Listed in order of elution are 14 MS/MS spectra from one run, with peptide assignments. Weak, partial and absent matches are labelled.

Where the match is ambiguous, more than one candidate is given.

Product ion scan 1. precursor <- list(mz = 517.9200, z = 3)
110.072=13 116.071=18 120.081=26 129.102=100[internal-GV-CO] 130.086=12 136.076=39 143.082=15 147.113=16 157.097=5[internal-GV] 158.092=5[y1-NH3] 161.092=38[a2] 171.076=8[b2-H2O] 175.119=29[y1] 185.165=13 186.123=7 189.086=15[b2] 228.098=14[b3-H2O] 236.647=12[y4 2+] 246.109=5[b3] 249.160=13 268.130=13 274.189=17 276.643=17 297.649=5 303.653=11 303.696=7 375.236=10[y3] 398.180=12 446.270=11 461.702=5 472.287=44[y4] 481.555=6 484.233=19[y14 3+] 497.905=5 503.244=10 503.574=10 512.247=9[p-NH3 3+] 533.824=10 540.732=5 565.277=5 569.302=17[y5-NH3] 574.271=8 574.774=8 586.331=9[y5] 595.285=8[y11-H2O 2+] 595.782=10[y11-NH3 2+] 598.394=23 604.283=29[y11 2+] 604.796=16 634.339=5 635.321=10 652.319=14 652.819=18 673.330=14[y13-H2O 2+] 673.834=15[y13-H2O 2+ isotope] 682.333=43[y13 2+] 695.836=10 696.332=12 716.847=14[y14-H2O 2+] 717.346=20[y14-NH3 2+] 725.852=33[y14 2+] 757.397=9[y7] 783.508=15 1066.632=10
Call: TSGVAVIEGNNPSLR + a calcium ion in place of two protons (+37.947 Da) (site open)
Certainty: 0.90
Precursor neutral mass: 1550.738 Da

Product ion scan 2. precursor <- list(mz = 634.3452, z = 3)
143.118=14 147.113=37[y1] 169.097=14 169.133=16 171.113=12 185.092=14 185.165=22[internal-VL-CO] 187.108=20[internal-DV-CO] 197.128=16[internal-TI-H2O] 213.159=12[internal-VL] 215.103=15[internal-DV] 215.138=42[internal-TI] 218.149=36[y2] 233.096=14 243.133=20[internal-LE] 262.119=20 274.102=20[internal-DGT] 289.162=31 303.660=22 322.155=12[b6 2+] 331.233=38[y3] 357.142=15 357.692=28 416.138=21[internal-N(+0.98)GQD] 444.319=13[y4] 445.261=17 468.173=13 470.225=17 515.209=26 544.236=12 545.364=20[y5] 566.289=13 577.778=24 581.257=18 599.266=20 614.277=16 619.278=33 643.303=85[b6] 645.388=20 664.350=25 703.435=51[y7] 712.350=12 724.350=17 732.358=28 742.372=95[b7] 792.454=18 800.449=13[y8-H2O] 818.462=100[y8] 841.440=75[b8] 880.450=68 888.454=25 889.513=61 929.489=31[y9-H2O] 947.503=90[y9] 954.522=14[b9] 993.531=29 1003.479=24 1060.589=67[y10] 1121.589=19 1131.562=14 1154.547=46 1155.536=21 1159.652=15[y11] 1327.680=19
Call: VKN(+0.98)GQDVVLEDGTTIIAK
Certainty: 0.85
Could also be: VKNGQ(+0.98)DVVLEDGTTIIAK, 0.05
These differ only in where the modification sits.
Mods: deamidation on N3
Precursor error: -0.8 ppm
Cleavages seen: 11 of 17
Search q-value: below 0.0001
Protein: Ribonuclease Z (rnz, Q8DT90)
Precursor neutral mass: 1900.014 Da

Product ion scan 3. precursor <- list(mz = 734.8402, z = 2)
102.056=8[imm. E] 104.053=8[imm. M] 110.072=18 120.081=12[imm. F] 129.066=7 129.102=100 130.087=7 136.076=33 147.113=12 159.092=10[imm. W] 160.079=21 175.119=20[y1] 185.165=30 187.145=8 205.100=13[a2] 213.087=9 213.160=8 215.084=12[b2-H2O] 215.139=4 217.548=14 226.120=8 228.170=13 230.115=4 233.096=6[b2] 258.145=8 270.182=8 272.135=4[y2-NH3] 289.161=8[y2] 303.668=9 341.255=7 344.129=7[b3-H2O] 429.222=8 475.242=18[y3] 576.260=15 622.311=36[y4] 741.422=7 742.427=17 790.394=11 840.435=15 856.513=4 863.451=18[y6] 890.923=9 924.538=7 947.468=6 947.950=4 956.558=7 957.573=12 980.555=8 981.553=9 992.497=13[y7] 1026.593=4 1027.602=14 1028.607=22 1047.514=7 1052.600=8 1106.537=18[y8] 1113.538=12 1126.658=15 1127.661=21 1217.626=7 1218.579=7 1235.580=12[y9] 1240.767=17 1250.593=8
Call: MTENEQIFWNR via the M+1 peak
Certainty: 0.99
Mods: none
Cleavages seen: 8 of 10
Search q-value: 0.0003
Protein: Chromosomal replication initiator protein DnaA (dnaA, Q8DWN9)
Precursor neutral mass: 1467.666 Da (M+1 peak)

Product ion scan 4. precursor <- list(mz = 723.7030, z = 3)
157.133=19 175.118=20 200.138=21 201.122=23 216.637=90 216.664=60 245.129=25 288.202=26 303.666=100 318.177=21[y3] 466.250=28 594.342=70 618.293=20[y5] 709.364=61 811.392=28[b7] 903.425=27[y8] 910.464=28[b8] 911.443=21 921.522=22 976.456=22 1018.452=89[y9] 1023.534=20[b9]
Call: AGYKDLYVLKN(+0.98)GLDNWNGK
Certainty: 0.90
Mods: deamidation on N11
Precursor error: -1.4 ppm
Cleavages seen: 7 of 18
Protein: Rhodanese-like domain-containing protein (IGS65_005215, A0AAX1JZH3)
Precursor neutral mass: 2168.087 Da

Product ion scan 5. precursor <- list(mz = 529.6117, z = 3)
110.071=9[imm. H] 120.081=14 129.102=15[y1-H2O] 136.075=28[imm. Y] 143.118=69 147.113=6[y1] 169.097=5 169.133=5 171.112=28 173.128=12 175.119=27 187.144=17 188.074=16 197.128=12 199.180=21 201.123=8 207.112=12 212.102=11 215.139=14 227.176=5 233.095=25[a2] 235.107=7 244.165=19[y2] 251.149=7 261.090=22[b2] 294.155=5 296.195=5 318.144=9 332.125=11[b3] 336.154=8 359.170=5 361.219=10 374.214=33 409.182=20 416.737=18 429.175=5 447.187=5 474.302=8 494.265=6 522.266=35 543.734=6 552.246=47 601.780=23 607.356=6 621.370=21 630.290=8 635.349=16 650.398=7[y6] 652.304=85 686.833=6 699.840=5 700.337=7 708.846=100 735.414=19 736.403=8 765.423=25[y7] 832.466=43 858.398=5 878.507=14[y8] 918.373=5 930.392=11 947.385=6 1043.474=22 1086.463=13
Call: MEAYTLIN(+0.98)GVHIPK
Certainty: 0.90
Mods: deamidation on N8
Precursor error: -2.6 ppm
Cleavages seen: 7 of 13
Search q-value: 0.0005
Protein: Aldo/keto reductase (IGS65_003940, A0AAX1K4Q6)
Precursor neutral mass: 1585.813 Da

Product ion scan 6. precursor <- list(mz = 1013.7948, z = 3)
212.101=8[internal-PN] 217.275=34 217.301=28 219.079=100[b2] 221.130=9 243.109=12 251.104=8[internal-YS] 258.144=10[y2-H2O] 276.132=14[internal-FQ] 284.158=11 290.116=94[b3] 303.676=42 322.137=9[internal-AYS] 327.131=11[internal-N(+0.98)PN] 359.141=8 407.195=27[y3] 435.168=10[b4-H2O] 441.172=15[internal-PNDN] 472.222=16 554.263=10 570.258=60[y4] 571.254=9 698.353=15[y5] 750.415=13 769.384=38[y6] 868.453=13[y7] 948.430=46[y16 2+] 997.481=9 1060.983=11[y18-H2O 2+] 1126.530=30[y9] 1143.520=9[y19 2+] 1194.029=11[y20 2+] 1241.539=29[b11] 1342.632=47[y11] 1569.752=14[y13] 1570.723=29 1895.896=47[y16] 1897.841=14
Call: SMAYSLTFQN(+0.98)PNDNLTDEEVAKYMEK
Certainty: 0.40
Could also be: SMAYSLTFQNPNDNLTDEEVAKYMEK via the M+1 peak, 0.40; SMAYSLTFQ(+0.98)NPNDNLTDEEVAKYMEK, 0.15
Protein: Phenylalanine--tRNA ligase beta subunit (pheT, Q8CWX2)
Precursor neutral mass: 3038.363 Da

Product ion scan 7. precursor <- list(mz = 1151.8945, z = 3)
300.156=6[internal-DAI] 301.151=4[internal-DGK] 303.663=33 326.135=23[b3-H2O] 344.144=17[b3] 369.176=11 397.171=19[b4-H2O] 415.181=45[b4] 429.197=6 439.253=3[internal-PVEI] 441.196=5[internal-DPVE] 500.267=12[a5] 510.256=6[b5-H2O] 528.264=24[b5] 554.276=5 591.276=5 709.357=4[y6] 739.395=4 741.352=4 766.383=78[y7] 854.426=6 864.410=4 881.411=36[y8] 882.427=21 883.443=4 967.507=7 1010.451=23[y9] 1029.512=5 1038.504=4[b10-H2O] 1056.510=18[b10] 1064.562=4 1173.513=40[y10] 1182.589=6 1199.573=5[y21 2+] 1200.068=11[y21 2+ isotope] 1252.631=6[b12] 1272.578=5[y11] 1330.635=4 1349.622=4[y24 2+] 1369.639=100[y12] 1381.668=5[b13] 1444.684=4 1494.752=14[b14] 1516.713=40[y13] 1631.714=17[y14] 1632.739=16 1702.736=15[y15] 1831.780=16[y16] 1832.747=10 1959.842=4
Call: EVDAIIDGKDPVEIKEADFPVYEN(+0.98)GFSQATR
Certainty: 0.99
Mods: deamidation on N24
Precursor error: -0.2 ppm
Cleavages seen: 19 of 30
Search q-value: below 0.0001
Protein: Transketolase (tkt, A0AAX1K0X2)
Precursor neutral mass: 3452.662 Da

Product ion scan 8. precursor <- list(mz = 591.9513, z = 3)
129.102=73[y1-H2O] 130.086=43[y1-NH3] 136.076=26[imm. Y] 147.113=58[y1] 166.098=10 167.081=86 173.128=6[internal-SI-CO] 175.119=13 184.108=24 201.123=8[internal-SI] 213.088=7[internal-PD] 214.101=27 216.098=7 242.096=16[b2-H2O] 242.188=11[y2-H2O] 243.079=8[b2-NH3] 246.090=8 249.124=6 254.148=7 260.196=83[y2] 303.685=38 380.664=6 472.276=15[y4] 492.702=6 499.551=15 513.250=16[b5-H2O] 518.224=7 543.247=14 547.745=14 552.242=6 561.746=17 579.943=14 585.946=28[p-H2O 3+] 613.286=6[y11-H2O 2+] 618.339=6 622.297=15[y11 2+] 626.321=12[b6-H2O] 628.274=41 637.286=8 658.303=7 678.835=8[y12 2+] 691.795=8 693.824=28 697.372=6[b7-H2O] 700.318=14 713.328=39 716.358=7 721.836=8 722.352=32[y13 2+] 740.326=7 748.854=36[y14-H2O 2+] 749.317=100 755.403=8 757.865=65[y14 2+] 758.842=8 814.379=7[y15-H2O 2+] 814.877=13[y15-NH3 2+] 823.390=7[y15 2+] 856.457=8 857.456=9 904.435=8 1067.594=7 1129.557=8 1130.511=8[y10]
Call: QMASILAVAESYPDLK, carrying a calcium ion in place of two protons (+37.947 Da) at an undetermined site
Certainty: 0.90
Protein: LemA family protein (lemA, Q93D94)
Precursor neutral mass: 1772.832 Da

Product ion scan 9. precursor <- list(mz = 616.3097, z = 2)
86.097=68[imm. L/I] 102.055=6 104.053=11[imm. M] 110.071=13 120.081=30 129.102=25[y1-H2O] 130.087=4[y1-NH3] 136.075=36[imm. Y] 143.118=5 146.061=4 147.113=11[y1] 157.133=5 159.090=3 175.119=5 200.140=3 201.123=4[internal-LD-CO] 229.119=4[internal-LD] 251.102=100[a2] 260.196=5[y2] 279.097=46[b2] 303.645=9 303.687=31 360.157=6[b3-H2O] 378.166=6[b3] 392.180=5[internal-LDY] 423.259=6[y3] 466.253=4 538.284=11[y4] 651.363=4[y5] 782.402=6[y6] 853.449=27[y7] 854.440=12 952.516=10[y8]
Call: DYVAMLDYLK via the M+1 peak
Certainty: 0.99
Mods: none
Cleavages seen: 8 of 9
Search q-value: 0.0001
Protein: diphosphomevalonate decarboxylase (mvaD, A0AAX1K4V9)
Precursor neutral mass: 1230.605 Da (M+1 peak)

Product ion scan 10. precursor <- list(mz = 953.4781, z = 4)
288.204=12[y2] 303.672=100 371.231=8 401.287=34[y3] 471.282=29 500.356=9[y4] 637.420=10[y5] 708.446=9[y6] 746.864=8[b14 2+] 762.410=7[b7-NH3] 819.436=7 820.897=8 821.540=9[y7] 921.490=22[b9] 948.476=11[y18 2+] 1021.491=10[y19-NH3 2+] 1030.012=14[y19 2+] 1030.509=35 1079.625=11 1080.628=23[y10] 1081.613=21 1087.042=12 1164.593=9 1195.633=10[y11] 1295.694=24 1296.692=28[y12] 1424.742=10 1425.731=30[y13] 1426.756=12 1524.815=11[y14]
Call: VMLNALHAAQNSQNFIYNGAEVETDGN(+0.98)SLAHVILR
Certainty: 0.60
Could also be: VMLNALHAAQNSQNFIYN(+0.98)GAEVETDGNSLAHVILR, 0.25
These differ only in where the modification sits.
Protein: Phospho-2-dehydro-3-deoxyheptonate aldolase (IGS65_009270, A0AAX1K274)
Precursor neutral mass: 3809.883 Da

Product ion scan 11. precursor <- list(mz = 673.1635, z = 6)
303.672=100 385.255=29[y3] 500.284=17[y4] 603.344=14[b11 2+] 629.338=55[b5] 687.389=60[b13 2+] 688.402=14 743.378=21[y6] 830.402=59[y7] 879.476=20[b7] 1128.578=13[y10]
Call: RLFPDIHLGVGPAIQDGFYYDTDNEAGQISNEDLPR via the M+1 peak
Certainty: 0.85
Mods: none
Cleavages seen: 9 of 35
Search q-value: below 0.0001
Protein: Threonine--tRNA ligase (thrS, Q8DT12)
Precursor neutral mass: 4032.937 Da (M+1 peak)

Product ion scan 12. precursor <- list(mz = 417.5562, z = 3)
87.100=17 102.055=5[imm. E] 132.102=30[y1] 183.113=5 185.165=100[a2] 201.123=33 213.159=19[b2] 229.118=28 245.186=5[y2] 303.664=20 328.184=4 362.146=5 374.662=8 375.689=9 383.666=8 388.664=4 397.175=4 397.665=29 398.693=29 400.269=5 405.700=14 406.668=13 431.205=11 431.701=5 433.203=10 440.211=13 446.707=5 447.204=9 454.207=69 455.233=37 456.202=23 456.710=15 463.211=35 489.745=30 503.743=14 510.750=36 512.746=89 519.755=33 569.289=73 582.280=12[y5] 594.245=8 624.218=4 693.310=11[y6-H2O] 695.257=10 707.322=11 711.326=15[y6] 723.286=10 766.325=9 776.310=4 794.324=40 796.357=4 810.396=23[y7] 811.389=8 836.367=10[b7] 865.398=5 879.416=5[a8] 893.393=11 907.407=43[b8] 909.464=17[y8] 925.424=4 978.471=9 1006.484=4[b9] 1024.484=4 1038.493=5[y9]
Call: LVEVVEEAVII with a calcium ion in place of two protons (+37.947 Da); the site is not settled
Certainty: 0.90
Protein: Small ribosomal subunit protein uS17 (rpsQ, Q8DS22)
Precursor neutral mass: 1249.647 Da

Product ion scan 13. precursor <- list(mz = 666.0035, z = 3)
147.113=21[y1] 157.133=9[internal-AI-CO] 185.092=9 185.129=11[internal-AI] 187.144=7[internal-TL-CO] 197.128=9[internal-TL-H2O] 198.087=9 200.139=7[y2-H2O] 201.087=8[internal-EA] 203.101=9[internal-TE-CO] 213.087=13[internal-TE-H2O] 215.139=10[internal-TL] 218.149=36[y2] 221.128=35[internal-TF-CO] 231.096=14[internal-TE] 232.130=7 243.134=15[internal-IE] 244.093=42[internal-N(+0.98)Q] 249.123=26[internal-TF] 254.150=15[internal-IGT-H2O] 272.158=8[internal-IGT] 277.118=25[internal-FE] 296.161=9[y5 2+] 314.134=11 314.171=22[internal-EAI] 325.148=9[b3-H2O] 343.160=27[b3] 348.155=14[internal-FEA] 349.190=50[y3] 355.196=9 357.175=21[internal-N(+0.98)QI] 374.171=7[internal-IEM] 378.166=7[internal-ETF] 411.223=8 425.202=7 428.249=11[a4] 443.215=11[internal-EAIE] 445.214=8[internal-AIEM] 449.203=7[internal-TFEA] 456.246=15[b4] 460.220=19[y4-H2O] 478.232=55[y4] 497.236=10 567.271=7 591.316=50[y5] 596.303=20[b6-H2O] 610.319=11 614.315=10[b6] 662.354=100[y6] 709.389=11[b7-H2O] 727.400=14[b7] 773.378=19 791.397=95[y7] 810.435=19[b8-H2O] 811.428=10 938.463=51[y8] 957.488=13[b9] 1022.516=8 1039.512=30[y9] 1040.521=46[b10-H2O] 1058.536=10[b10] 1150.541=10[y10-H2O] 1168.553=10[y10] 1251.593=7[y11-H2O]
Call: VN(+0.98)QIGTLTETFEAIEMAK
Certainty: 0.85
Could also be: VNQ(+0.98)IGTLTETFEAIEMAK, 0.10
These differ only in where the modification sits.
Mods: deamidation on N2
Precursor error: +0.8 ppm
Cleavages seen: 14 of 17
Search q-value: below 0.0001
Protein: Enolase (eno, Q8DTS9)
Precursor neutral mass: 1994.989 Da

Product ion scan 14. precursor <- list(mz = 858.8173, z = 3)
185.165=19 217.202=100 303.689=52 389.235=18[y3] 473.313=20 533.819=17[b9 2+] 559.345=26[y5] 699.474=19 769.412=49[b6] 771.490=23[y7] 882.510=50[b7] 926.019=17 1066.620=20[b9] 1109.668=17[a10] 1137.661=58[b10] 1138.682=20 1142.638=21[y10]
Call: LLRQEELLAAFFENQLVAVLEK via the M+1 peak
Certainty: 0.90
Mods: none
Cleavages seen: 8 of 21
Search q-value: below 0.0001
Protein: tRNA pseudouridine synthase B (truB, Q8DU15)
Precursor neutral mass: 2573.430 Da (M+1 peak)

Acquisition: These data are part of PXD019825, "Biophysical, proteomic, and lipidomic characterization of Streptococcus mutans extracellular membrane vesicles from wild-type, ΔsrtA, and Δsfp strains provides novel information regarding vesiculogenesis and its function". Source organism: Streptococcus mutans serotype C. Proteins were subjected to digestion with trypsin. Measured on Q Exactive HF.